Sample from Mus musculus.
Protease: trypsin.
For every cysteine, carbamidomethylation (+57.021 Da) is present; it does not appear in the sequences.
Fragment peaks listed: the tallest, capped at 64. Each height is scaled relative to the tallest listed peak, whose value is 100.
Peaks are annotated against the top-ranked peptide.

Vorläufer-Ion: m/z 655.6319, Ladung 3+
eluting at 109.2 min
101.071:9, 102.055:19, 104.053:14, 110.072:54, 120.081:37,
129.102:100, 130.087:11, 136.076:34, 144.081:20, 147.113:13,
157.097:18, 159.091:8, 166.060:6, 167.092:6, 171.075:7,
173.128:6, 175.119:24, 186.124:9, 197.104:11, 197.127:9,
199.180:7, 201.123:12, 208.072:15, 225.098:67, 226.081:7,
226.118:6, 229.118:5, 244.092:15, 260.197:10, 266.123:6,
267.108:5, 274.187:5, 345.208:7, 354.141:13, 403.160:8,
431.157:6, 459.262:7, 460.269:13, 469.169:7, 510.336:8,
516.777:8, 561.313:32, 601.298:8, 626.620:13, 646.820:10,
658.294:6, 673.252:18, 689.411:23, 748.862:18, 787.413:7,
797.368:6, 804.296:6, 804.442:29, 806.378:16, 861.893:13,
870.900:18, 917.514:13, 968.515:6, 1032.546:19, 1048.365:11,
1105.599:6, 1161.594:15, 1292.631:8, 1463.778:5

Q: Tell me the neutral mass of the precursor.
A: 1963.874 Da [(m/z − 1.00728) × 3].

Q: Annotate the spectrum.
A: 175.119 = y1 +R; 274.187 = y2 +V; 460.269 = y3 +W; 561.313 = y4 +T; 689.411 = y5 +K; 345.208 = y5++; 804.442 = y6 +D; 917.514 = y7 +L; 459.262 = y7++; 1032.546 = y8 +D; 516.777 = y8++; 1161.594 = y9 +E; 1292.631 = y10 +M; 646.820 = y10++; 748.862 = y12++ +GF; 806.378 = y13++ +N[Deamidated]; 870.900 = y14++ +E; 626.620 = y15+++ +H; 225.098 = b2 +SH; 354.141 = b3 +E; 469.169 = b4 +N[Deamidated]; 673.252 = b6 +GF; 804.296 = b7 +M; 1048.365 = b9 +ED; 787.413 = y6-NH3; 797.368 = y13-H2O++; 861.893 = y14-H2O++; 226.081 = b4-H2O++; 197.104 = a2; 201.123 = int DL-CO; 229.118 = int DL; 267.108 = int HE; 102.055 = E immonium; 104.053 = M immonium; 110.072 = H immonium; 120.081 = F immonium; 159.091 = W immonium

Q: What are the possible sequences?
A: SHEN[Deamidated]GFMEDLDKTWVR, near certain